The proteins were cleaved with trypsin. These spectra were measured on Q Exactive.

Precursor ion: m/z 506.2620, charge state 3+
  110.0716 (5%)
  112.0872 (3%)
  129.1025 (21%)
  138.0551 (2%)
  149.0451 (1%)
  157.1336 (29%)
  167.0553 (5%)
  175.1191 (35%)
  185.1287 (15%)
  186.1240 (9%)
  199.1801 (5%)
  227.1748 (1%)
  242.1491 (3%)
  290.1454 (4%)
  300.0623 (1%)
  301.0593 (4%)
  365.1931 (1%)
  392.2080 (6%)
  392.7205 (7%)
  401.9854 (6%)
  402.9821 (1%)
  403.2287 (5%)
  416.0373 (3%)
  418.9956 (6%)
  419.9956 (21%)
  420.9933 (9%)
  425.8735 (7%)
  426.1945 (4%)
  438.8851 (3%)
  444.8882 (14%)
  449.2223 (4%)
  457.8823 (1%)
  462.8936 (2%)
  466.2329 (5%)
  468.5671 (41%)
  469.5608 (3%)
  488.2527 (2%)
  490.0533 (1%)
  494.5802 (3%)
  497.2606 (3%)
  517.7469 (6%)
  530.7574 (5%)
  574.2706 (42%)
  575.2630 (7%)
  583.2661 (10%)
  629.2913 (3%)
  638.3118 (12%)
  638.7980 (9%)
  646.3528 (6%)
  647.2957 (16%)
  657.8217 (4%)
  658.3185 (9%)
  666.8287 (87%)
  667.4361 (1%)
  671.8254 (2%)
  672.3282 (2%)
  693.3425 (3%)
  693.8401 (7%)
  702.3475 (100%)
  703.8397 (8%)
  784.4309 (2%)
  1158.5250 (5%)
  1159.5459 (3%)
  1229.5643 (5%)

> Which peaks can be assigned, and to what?
y1+ +R 175.12 | y2+ +D 290.15 | y3+ +L 403.23 | y7++ 466.23 | y8++ +E 530.76 | y9++ +S 574.27 | y10++ +K 638.31 | y11++ +G 666.83 | y11+++ 444.89 | y12++ +A 702.35 | y12+++ 468.57 | b2+ +IA 185.13 | b3+ +G 242.15 | y5-NH3+ 629.29 | y11-H2O++ 657.82 | y11-NH3++ 658.32 | y12-H2O++ 693.34 | y12-NH3++ 693.84 | a2+ 157.13 | int GK 186.12 | immonium R-NH3 112.09

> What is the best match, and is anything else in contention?
IAGKSERENELDR
Match probability: 0.99
Not ruled out: n/a